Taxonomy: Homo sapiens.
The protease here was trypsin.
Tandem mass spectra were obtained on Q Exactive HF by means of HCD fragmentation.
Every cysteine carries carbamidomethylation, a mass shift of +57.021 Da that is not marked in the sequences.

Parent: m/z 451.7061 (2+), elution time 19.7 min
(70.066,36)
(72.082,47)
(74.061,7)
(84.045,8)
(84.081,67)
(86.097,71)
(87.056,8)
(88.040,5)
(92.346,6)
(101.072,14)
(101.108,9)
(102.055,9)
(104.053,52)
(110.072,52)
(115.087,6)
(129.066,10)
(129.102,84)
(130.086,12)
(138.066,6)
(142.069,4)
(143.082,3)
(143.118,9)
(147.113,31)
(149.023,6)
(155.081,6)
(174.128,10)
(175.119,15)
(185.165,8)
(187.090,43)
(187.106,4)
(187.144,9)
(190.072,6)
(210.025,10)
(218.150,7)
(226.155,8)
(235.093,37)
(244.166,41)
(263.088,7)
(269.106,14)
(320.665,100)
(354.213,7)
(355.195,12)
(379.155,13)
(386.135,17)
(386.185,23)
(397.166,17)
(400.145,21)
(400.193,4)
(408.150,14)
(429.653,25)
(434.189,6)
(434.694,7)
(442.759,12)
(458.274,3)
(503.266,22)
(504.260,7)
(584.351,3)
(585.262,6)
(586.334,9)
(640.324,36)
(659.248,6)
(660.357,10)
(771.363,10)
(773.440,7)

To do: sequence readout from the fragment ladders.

Taking the precursor at m/z 451.7061 with its charge of 2+, we get a neutral mass of 901.398 Da.

y ladder, read from the C-terminal end, beginning with water plus a proton (19.018):
y1 147.113: +128.095 = K
y2 244.166: +97.053 = P
y4 503.266: +259.100 = maybe C(+57.02) + V, or M + Q; order not shown
y5 640.324: +137.058 = H
y6 771.363: +131.039 = M
Remainder from the last y ion to MH+: 131.04 = M

b series from the N-terminal end, starting value H+ (1.007):
b2 263.088: +262.081 = maybe D + F, or D + M(+15.99), or M + M; order not shown
b3 400.145: +137.057 = H
b5 659.248: +259.103 = maybe C(+57.02) + V, or M + Q; order not shown
Between the last b ion and the whole peptide (MH+ - H2O): 225.15 = maybe K + P; order not shown

From these steps alone: MMH[259.103]PK.

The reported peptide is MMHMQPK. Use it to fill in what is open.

Gap 259.103 -> MQ (259.099)
Its calculated mass is 901.397 Da, and the precursor gives 901.398.

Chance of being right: 95%
Peaks accounted for: 70.066 -> immonium P, 84.045 -> immonium Q-NH3, 84.081 -> immonium K-NH3, 101.072 -> immonium Q, 101.108 -> immonium K, 104.053 -> immonium M, 110.072 -> immonium H, 129.102 -> y1-H2O, 130.086 -> y1-NH3, 147.113 -> y1, 226.155 -> y2-H2O, 235.093 -> a2, 244.166 -> y2, 263.088 -> b2, 269.106 -> internal MH, 320.665 -> y5(2+), 354.213 -> y3-H2O, 355.195 -> y3-NH3, 386.185 -> y6(2+), 397.166 -> internal HMQ, 400.145 -> b3, 503.266 -> y4, 640.324 -> y5, 659.248 -> b5, 771.363 -> y6